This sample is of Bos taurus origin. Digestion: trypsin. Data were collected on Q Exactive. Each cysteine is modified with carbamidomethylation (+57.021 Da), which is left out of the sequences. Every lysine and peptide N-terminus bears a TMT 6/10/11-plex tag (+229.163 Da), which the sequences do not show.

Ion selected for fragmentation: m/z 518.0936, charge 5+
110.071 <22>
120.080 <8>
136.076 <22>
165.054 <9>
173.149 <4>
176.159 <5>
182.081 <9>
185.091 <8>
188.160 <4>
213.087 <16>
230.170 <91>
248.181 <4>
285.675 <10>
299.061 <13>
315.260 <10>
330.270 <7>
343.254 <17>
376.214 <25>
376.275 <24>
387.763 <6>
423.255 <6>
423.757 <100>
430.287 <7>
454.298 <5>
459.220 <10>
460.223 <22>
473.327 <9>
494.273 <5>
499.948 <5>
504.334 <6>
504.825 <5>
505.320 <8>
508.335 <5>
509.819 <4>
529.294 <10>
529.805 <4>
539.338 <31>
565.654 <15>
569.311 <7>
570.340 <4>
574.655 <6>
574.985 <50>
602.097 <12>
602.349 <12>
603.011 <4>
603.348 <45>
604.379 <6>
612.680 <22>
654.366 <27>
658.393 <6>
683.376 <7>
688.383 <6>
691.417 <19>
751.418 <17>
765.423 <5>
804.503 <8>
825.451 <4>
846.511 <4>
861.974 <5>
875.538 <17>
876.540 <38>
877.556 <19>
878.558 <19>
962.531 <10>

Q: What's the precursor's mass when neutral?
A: 2585.432 Da, the result of (m/z minus 1.00728) times 5.

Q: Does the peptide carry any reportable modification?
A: No reportable modification.

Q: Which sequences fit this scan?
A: {"SGKDPNHFRPAGLPDKY": "99%"}

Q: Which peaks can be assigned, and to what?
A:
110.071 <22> [immonium H]
120.080 <8> [immonium F]
136.076 <22> [immonium Y]
165.054 <9> [?]
173.149 <4> [?]
176.159 <5> [?]
182.081 <9> [y1]
185.091 <8> [?]
188.160 <4> [?]
213.087 <16> [?]
230.170 <91> [whole tag]
248.181 <4> [?]
285.675 <10> [?]
299.061 <13> [?]
315.260 <10> [?]
330.270 <7> [?]
343.254 <17> [?]
376.214 <25> [y4++]
376.275 <24> [?]
387.763 <6> [?]
423.255 <6> [?]
423.757 <100> [b4++]
430.287 <7> [?]
454.298 <5> [?]
459.220 <10> [?]
460.223 <22> [?]
473.327 <9> [?]
494.273 <5> [?]
499.948 <5> [b9+++]
504.334 <6> [?]
504.825 <5> [?]
505.320 <8> [?]
508.335 <5> [?]
509.819 <4> [?]
529.294 <10> [?]
529.805 <4> [?]
539.338 <31> [y2]
565.654 <15> [?]
569.311 <7> [?]
570.340 <4> [KDP internal]
574.655 <6> [?]
574.985 <50> [b12+++]
602.097 <12> [?]
602.349 <12> [?]
603.011 <4> [?]
603.348 <45> [?]
604.379 <6> [?]
612.680 <22> [b13+++]
654.366 <27> [y3]
658.393 <6> [?]
683.376 <7> [b15+++]
688.383 <6> [y10-NH3++]
691.417 <19> [?]
751.418 <17> [y4]
765.423 <5> [y11++]
804.503 <8> [?]
825.451 <4> [?]
846.511 <4> [b4]
861.974 <5> [b12++]
875.538 <17> [?]
876.540 <38> [?]
877.556 <19> [?]
878.558 <19> [?]
962.531 <10> [?]

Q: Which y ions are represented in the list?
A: y1, y2, y3, y4 and y11.

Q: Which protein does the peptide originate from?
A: Serum amyloid A-3 protein (SAA3, Q8SQ28), residues 115 to 131; it is shared, with other genes numbering 3.